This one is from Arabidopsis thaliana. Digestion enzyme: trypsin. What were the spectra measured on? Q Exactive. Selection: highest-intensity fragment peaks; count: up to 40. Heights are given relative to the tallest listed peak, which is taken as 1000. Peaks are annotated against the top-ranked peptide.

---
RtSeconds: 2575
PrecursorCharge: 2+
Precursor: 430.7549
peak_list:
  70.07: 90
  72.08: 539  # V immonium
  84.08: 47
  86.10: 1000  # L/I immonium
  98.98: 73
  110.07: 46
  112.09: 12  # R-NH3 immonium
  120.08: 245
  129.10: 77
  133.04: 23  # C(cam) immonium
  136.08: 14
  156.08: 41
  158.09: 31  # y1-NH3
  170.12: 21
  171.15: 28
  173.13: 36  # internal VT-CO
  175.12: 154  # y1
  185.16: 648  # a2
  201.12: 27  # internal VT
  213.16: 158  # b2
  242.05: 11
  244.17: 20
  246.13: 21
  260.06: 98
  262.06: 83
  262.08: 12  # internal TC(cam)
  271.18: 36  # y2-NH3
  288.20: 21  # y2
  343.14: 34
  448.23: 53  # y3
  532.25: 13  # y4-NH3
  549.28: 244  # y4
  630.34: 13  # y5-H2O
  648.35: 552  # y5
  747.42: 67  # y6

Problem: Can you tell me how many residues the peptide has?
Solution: 7 residues.

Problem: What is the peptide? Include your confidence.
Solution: LVVTC(cam)LR - 0.99

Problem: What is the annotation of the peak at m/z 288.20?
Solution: Ion: y2. m/z: 288.20. Corresponds to the last 2 residues (LR), charge 1+.